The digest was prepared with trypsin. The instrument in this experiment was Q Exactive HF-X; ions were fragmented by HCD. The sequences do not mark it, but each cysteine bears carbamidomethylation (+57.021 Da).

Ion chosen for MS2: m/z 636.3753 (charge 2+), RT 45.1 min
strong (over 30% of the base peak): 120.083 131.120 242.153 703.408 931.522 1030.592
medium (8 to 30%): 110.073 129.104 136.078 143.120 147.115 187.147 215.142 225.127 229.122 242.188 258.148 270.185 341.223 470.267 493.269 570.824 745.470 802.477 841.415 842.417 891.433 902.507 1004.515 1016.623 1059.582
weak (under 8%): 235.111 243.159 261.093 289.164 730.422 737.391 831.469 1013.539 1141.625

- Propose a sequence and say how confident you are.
  IQVEVPIGSTTK [almost certain]

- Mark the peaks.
  129.104 (y_1-18), 147.115 (y_1), 225.127 (b_2-17), 229.122 (VE internal), 242.153 (b_2), 258.148 (IGS internal), 341.223 (b_3), 470.267 (b_4), 493.269 (y_5), 570.824 (y_11-18^2), 703.408 (y_7), 802.477 (y_8), 931.522 (y_9), 1030.592 (y_10), 1141.625 (y_11-17)

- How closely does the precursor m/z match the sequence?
  Computed m/z 636.3639, giving +17.9 ppm error.